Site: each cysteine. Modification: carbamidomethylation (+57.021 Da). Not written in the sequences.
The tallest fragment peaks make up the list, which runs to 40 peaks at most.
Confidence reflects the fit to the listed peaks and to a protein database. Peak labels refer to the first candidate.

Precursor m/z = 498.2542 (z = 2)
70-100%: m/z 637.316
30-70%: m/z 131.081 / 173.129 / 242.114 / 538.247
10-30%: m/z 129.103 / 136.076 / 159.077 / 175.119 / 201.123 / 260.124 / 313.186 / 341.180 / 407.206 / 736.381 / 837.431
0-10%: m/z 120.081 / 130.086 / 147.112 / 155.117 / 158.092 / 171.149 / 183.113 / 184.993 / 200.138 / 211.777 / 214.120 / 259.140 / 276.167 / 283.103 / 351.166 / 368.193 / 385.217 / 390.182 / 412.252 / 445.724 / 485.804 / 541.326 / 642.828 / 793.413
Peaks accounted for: 131.081 = a2, 158.092 = y1-NH3, 159.077 = b2, 173.129 = internal TV-CO, 175.119 = y1, 183.113 = internal TV-H2O, 201.123 = internal TV, 242.114 = b3-H2O, 259.140 = y2-NH3, 260.124 = b3, 276.167 = y2, 341.180 = b4-H2O, 390.182 = y3-NH3, 407.206 = y3, 538.247 = y4, 637.316 = y5, 736.381 = y6, 837.431 = y7
Best hit: SATVVMMTR
ID confidence: 99%
Modifications: none
Formula: C40H74N12O13S2
Error: -0.1 ppm
Share of listed intensity explained: 73%
Backbone bonds with an ion: 7 of 8
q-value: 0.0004
Observed mass: 994.494 Da

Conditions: The study's record names Mus musculus and Rattus norvegicus. Enzyme used for proteolysis: trypsin.